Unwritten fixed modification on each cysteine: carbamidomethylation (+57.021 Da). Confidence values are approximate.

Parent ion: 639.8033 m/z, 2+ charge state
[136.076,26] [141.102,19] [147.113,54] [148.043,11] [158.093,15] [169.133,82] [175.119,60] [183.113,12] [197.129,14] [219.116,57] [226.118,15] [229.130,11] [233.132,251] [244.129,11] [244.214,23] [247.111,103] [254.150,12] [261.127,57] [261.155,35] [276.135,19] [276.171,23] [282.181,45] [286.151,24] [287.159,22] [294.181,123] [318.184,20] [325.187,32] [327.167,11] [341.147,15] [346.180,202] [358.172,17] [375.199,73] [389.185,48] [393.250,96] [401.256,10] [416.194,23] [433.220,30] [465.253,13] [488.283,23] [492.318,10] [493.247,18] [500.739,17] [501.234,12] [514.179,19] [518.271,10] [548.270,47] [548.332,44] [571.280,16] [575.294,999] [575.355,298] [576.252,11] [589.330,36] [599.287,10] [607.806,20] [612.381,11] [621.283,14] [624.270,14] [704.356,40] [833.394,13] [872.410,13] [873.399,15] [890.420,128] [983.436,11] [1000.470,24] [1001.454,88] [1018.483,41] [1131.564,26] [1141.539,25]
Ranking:
1. M[+15.9949]LQGEDTLNNK [0.99]
Monoisotopic mass: 1277.5922 Da
Error: -0.1 ppm
Explained intensity: 29%
Bonds covered: 10 of 10
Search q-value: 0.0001
Species: Entamoeba histolytica
Order not shown by the fragments: none
Labelled peaks: y1 (147.113); b2-CH4SO (197.129); a2 (233.132); y2-NH3 (244.129); b2 (261.127); y2 (261.155); b3-CH4SO (325.187); y3-NH3 (358.172); y3 (375.199); b3 (389.185); y4 (488.283); y9-H2O²⁺ (500.739); y9-NH3²⁺ (501.234); y5 (589.330); precursor-CH4SO²⁺ (607.806); y6 (704.356); y7 (833.394); y8-H2O (872.410); y8-NH3 (873.399); y8 (890.420); y9-H2O (1000.470); y9-NH3 (1001.454); y9 (1018.483); y10 (1131.564)

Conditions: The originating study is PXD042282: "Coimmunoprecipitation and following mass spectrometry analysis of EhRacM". Sampled organism(s): Entamoeba histolytica HM-1:IMSS. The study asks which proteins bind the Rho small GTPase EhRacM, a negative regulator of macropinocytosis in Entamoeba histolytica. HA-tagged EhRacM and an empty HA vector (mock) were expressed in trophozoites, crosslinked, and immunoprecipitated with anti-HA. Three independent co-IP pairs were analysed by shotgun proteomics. The sample: strain: HM-1:IMSS; material: trophozoites; genotype: empty vector (pEhEx-HA mock); treatment: DSP crosslinking; medium: BIS medium; extract: anti-HA co-immunoprecipitation eluate. Proteins were digested with trypsin. Data were collected on Orbitrap Fusion Lumos.